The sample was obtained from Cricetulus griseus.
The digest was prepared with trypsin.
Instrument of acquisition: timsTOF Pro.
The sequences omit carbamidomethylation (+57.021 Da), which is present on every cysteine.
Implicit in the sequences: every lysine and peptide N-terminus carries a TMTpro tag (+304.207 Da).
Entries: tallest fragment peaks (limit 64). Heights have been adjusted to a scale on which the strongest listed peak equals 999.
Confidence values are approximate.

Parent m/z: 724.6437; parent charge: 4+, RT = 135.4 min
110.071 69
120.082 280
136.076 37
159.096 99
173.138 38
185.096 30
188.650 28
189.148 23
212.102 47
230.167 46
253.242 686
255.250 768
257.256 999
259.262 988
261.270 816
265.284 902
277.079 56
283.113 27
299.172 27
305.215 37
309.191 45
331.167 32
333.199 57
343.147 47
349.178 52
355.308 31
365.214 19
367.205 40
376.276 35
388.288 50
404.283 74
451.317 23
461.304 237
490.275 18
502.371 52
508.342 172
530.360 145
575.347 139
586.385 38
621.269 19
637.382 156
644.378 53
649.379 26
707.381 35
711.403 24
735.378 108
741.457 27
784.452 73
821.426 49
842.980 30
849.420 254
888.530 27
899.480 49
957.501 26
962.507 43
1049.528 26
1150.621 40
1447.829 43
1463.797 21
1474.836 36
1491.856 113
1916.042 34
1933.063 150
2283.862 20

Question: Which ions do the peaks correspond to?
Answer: 120.082 F immonium, 849.420 b5, 461.304 b2, 508.342 y2, 637.382 y3, 575.347 b3, 1491.856 b8, 735.378 b4, 404.283 b1, 784.452 y4, 899.480 y5, 821.426 a5, 962.507 b6, 305.215 cleaved tag, 1474.836 b8-NH3, 707.381 a4, 1916.042 y11-H2O, 842.980 b10-H2O²⁺, 888.530 internal PKPNF, 741.457 internal PKPN, 451.317 y1, 621.269 internal PNFFD

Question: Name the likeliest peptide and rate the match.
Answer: VGNCNIPKPNFFDFEGK [0.99]

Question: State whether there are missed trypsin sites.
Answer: Missed cleavages: none.